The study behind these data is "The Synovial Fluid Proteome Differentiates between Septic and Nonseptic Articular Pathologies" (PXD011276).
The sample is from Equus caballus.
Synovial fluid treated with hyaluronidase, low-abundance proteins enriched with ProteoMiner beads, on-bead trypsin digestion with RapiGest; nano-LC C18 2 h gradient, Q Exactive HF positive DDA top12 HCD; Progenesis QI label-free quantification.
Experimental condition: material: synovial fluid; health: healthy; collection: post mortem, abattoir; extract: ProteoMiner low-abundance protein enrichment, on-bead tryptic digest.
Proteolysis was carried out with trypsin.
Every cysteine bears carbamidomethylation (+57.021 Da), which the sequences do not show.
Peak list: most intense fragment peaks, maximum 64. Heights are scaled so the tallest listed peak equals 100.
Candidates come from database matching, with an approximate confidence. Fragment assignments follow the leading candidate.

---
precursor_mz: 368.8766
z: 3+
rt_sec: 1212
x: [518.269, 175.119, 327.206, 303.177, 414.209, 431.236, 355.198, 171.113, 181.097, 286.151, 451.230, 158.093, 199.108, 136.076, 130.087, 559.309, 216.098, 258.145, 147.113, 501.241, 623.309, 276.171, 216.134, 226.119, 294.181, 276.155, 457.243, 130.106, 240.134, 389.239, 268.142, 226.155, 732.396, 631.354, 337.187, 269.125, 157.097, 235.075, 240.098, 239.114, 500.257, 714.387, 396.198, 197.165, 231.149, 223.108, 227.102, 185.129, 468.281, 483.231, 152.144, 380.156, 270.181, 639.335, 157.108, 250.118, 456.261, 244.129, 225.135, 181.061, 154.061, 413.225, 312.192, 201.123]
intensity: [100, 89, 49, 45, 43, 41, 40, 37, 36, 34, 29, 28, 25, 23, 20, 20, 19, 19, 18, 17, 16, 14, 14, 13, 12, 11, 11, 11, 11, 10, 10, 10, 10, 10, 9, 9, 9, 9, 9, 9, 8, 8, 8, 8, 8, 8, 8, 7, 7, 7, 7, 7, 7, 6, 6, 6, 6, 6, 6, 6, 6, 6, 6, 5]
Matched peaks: 157.108 -> y1-18, 158.093 -> y1-17, 171.113 -> int PT-28, 175.119 -> y1, 181.097 -> int PT-18, 199.108 -> int PT, 201.123 -> int LS, 216.098 -> int SQ, 226.155 -> int KP, 276.171 -> b2, 286.151 -> y2-17, 294.181 -> b5(2+), 303.177 -> y2, 312.192 -> int PTL, 413.225 -> y3-18, 414.209 -> y3-17, 431.236 -> y3, 456.261 -> b4-18, 457.243 -> b4-17, 500.257 -> y4-18, 501.241 -> y4-17, 518.269 -> y4, 631.354 -> y5, 714.387 -> y6-18, 732.396 -> y6
Best hit: FKPTLSQQR, very strong
Mods: none
Molecular formula: C49H81N15O14
Precursor mass error: -0.7 ppm
Bonds covered: 7 of 8
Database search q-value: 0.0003
Species: Equus caballus
Observed mass: 1103.608 Da